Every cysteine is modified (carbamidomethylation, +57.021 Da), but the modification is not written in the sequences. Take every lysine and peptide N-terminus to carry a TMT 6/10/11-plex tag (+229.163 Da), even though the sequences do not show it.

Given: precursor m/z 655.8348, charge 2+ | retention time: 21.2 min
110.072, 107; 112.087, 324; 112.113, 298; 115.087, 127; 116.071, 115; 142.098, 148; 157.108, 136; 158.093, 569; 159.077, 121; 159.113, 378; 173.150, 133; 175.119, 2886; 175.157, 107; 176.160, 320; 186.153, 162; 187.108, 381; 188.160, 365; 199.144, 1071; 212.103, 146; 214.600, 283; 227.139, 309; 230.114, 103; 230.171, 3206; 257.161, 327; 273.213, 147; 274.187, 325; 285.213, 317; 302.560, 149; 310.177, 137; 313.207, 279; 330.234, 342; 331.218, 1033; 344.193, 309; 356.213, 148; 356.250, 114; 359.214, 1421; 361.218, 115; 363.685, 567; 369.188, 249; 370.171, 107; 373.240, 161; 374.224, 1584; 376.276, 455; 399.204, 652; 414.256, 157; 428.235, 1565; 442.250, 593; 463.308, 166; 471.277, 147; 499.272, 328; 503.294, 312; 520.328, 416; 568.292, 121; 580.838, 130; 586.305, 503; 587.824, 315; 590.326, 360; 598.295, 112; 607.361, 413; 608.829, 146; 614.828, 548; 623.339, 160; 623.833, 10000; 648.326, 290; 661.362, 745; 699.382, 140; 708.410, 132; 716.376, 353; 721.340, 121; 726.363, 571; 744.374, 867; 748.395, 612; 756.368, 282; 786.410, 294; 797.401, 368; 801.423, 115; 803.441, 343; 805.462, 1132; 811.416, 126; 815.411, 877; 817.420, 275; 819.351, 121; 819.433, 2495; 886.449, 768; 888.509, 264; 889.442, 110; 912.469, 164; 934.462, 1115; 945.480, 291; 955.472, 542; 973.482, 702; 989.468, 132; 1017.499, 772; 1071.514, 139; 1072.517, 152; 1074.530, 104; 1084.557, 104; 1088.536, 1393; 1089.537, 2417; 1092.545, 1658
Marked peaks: 112.087 Imm-R-NH3, 157.108 y1-H2O, 158.093 y1-NH3, 175.119 y1, 230.171 cleaved tag, 257.161 y2-NH3, 274.187 y2, 344.193 y3-NH3, 361.218 y3, 428.235 b2-CH4SO, 499.272 b3-CH4SO, 503.294 y5, 586.305 b4-CH4SO, 590.326 y6, 623.833 precursor-CH4SO^2, 661.362 y7, 721.340 b5, 744.374 b6-CH4SO, 748.395 y8, 801.423 y9-H2O, 815.411 b7-CH4SO, 819.433 y9, 886.449 b8-CH4SO, 934.462 y10, 973.482 b9-CH4SO
Ranking: {"M[Oxidation]DASASAASVR": "99%"}
PTMs: oxidation on M1
Calculated monoisotopic mass: 1309.6499 Da
Explained intensity: 51%
Bond coverage: 9 of 10
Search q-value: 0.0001
Species: Mus musculus
Likely interfering peptide: EM[Oxidation]PTSGSK (2+, m/z 655.86): 376.276 y1, 463.308 y2, 520.328 y3, 607.361 y4, 708.410 y5, 805.462 y6

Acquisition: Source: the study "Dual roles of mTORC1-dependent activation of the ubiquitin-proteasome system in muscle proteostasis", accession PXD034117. Taxon: Mus musculus. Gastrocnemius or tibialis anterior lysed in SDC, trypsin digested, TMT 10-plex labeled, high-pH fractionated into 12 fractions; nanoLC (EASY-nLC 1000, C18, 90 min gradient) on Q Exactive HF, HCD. Sample details: material: skeletal muscle. Proteins were subjected to digestion with trypsin. Acquisition was done on Q Exactive HF.